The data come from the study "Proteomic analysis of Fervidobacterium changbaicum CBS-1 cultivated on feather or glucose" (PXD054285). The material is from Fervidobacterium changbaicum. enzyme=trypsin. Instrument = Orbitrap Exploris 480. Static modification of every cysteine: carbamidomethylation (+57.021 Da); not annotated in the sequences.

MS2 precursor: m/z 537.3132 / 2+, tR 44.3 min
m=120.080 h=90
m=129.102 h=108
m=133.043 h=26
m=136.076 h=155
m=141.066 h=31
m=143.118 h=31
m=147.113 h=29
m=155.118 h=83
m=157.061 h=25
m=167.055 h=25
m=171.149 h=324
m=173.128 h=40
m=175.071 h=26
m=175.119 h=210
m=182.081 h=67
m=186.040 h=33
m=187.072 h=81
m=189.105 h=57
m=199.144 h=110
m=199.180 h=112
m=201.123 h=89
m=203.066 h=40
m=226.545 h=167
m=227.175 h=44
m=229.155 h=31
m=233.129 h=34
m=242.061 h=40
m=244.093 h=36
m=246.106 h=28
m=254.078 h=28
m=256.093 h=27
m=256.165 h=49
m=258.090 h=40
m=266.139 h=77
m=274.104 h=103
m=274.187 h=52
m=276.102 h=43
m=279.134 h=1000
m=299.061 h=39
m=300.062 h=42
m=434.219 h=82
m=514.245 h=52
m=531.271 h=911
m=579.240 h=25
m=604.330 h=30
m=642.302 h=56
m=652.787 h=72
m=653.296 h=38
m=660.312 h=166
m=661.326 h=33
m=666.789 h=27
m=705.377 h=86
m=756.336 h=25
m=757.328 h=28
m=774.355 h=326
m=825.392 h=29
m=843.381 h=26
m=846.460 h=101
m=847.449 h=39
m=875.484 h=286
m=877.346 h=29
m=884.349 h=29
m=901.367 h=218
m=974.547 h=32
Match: VVGLTTDQIK, probability 90%
Mods: none
Calculated mass: 1072.6128 Da
Precursor mass error: -0.9 ppm
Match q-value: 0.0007
From protein: Polysaccharide export protein (CBS1_08485, A0ABX5QT95)
Protein's organism: Fervidobacterium changbaicum
Order taken from the database: T6-I9
What each peak is:
129.102 → y1-18
147.113 → y1
171.149 → a2
199.144 → b2
256.165 → b3
604.330 → y5
705.377 → y6
875.484 → y8
974.547 → y9